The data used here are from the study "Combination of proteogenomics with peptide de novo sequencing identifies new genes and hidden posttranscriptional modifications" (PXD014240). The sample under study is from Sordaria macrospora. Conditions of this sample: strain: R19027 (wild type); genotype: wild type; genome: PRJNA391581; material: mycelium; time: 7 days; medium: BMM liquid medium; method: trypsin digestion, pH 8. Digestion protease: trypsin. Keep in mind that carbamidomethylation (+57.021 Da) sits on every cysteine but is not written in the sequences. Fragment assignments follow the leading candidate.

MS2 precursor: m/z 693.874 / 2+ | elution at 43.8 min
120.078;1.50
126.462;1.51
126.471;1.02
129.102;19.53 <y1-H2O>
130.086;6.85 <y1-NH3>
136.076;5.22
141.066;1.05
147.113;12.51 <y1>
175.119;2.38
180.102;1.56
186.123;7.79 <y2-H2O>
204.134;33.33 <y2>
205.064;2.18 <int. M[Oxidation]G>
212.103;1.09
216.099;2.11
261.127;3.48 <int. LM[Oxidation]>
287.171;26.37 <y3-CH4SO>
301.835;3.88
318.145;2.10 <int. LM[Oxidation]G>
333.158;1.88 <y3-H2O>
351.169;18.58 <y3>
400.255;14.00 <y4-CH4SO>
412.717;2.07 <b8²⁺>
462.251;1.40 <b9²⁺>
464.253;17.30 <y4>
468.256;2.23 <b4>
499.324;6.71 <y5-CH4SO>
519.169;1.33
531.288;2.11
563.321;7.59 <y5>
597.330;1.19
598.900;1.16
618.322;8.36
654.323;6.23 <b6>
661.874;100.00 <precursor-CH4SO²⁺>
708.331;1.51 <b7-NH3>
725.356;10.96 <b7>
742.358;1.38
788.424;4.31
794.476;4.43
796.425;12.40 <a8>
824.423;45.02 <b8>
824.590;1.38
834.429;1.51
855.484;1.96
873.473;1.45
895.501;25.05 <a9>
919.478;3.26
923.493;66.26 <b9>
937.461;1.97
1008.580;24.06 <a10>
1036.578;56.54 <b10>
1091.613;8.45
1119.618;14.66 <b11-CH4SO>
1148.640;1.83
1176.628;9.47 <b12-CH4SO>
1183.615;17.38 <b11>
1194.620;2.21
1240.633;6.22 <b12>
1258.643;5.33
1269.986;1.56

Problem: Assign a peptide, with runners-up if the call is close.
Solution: [Gln->pyro-Glu]-QSLRGEAVVLM[Oxidation]GK (firm, 99%)

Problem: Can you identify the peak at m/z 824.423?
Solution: m/z 824.423 is b8: the first 8 residues (QSLRGEAV), charge 1+.

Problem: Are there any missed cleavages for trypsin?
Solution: Yes, 1: after R4.

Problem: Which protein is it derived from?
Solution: 60S acidic ribosomal protein P0 (SMACR_00356, A0A8S8ZQ76), residues 43 to 55.

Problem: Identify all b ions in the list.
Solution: b4, b6, b7, b8, b9, b10, b11 and b12.